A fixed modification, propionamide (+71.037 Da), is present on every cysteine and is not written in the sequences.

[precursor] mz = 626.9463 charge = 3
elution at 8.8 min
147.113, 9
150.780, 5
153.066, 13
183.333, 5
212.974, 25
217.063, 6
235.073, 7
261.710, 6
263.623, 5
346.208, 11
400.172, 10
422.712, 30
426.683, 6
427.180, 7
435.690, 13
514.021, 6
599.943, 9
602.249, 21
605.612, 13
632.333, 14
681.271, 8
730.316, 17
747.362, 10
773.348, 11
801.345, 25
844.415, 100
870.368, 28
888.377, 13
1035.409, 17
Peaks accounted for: 147.113 is y1+, 217.063 is internal SM(ox)-H2O, 235.073 is internal SM(ox), 346.208 is y3+, 422.712 is y8++, 435.690 is b8-H2O++, 602.249 is b5+, 605.612 is p-CH4SO+++, 632.333 is y6+, 681.271 is b12++, 730.316 is b6+, 747.362 is y7+, 773.348 is a7+, 801.345 is b7+, 844.415 is y8+, 870.368 is b8-H2O+, 888.377 is b8+, 1035.409 is b9+
First choice: ERNSDQASM(ox)PDNTAAQK (confident, 99%)
Modifications: oxidation on M9
Monoisotopic mass: 1877.8174 Da
Precursor error: -0.2 ppm
Backbone bonds with an ion: 10 of 16
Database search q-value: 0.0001
Source protein: Myosin-9 (MYH9, F1MQ37)
Position in protein: 357-373
Neutral mass: 1877.817 Da
Order taken from the database: E1-D5, T13-A14, A15-Q16

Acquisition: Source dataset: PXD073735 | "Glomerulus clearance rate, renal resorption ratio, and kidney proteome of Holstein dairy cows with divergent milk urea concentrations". The sample material stems from Bos taurus. Protease: trypsin. The instrument used was Q Exactive HF.